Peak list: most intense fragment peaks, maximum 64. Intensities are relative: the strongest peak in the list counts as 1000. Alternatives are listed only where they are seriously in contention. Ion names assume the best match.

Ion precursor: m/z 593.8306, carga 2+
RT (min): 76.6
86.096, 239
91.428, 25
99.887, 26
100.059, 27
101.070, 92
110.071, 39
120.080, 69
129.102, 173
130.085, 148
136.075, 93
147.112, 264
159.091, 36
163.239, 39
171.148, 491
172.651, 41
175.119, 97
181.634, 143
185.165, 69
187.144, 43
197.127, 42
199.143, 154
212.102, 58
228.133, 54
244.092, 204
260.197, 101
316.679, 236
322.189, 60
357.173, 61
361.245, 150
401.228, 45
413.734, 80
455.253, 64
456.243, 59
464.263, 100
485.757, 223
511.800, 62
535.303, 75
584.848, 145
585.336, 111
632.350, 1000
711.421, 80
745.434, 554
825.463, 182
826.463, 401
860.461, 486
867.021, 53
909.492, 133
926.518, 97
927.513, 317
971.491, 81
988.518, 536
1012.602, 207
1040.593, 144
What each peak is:
- immonium L/I, 86.096
- immonium Q, 101.070
- immonium F, 120.080
- a2, 171.148
- y1, 175.119
- b2, 199.143
- int PN, 212.102
- int VQ, 228.133
- int QD, 244.092
- y5++, 316.679
- y2, 322.189
- int QDL, 357.173
- int VQDL, 456.243
- y8-H2O++, 485.757
- y4, 535.303
- y5, 632.350
- y6, 745.434
- y7, 860.461
- y8-NH3, 971.491
- y8, 988.518
Leading candidate: VVQDLPNVFR
ID confidence: 0.99
Lower-ranked matches: none
Calculated monoisotopic mass: 1185.6506 Da; Matched intensity: 57%; Backbone bonds with an ion: 7 of 9; Residues the ladder does not order: N7-V8

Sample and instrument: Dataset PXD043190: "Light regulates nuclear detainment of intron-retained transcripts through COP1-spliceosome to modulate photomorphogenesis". The sample was sourced from Arabidopsis thaliana. Recorded for this sample: genotype: DCS2 overexpression (YFP tag); treatment: immunoprecipitation bait DCS2 (YFP tag). Proteins were proteolysed with trypsin. Fragmentation by HCD; spectra measured on Orbitrap Fusion.